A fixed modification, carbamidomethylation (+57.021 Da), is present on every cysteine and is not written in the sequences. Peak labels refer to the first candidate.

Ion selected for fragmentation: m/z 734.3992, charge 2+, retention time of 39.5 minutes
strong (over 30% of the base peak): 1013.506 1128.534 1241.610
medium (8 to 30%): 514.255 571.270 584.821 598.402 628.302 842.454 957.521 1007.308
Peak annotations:
mz,ion
628.30,y5
842.45,y7
1013.51,y9
1128.53,y10
1241.61,y11
Putative peptide: LLLDGNTLNYFGK
Match probability: 0.90
Other contenders: none
Modified residues: none | Chemical formula: C68H106N16O20 | Monoisotopic mass: 1466.7769 Da | Error: +4.7 ppm | Explained intensity: 70% | Cleavage: one end was not made by the enzyme | Order not fixed by the main ion series: G5-N6, T7-L8, N9-K13

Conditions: Material from Arabidopsis thaliana was analysed. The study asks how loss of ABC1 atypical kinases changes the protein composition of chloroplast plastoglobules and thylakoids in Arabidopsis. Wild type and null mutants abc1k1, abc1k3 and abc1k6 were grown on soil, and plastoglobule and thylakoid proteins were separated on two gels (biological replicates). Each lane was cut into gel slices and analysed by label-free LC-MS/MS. Recorded for this sample: strain: Col-0; time: 2.5 weeks growth; medium: soil, 16 hour photoperiod. Protein digestion was performed with trypsin. Spectrometer: Q Exactive.